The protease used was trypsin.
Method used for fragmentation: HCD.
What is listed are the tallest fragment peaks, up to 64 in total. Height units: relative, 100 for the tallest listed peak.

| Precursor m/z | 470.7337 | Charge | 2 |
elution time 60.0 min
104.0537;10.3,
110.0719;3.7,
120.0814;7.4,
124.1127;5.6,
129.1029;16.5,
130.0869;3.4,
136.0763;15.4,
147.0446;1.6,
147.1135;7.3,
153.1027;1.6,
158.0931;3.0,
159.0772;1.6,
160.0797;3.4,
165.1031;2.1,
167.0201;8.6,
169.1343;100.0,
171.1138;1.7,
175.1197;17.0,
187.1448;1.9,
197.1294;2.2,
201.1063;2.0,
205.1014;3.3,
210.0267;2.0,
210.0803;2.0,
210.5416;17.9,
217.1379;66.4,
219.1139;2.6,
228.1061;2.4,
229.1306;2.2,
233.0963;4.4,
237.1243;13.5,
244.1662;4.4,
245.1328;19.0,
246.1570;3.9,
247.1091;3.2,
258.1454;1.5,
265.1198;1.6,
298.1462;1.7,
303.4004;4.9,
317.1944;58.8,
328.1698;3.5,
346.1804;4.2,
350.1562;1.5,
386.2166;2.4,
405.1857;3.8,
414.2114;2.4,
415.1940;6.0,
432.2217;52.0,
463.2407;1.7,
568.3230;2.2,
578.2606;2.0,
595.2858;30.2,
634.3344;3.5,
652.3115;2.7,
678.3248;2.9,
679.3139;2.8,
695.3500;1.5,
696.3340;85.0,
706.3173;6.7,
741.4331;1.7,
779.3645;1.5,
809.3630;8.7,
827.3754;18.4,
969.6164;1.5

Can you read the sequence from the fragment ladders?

Precursor record: m/z 470.7337 | charge 2+ | neutral mass 939.453 Da.

The y-ion series, read from the C-terminus, with a start of 19.018 (water plus a proton):
y1 175.1197: +156.1019 = R
y2 246.1570: +71.0373 = A
y3 317.1944: +71.0374 = A
y4 432.2217: +115.0273 = a gap consistent with D
y5 595.2858: +163.0641 = Y
y6 696.3340: +101.0482 = T
y7 827.3754: +131.0414 = M
Remaining mass between the last y ion and MH+: 113.08 = L/I

From a start of one proton (1.007), the b ions read from the N-terminal end:
b2 245.1328: +244.1255 = possibly F + P, or L/I + M
b3 346.1804: +101.0476 = T

The steps fix LMTY<gap 115.0273>AAR, where a mass stands for residues that they leave open. L stands for leucine or isoleucine, which have the same mass.

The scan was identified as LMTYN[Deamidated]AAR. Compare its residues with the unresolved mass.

N[Deamidated] accounts for the 115.0273 gap (calc. 115.027).
Total: 939.448 Da calculated, 939.453 Da from the precursor.

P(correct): 99%
Peaks accounted for: {"y1": 175.1197, "y2": 246.1570, "y3": 317.1944, "y4": 432.2217, "y5": 595.2858, "y5++": 298.1462, "y6": 696.3340, "y7": 827.3754, "b2": 245.1328, "b3": 346.1804, "y1-NH3": 158.0931, "y2-NH3": 229.1306, "y4-H2O": 414.2114, "y4-NH3": 415.1940, "y5-NH3": 578.2606, "y6-H2O": 678.3248, "y6-NH3": 679.3139, "y7-H2O": 809.3630, "y7-H2O++": 405.1857, "b3-H2O": 328.1698, "a2": 217.1379, "MT-CO internal": 205.1014, "MT internal": 233.0963, "TY-CO internal": 237.1243, "TY-H2O internal": 247.1091, "TY internal": 265.1198, "immonium M": 104.0537, "immonium Y": 136.0763}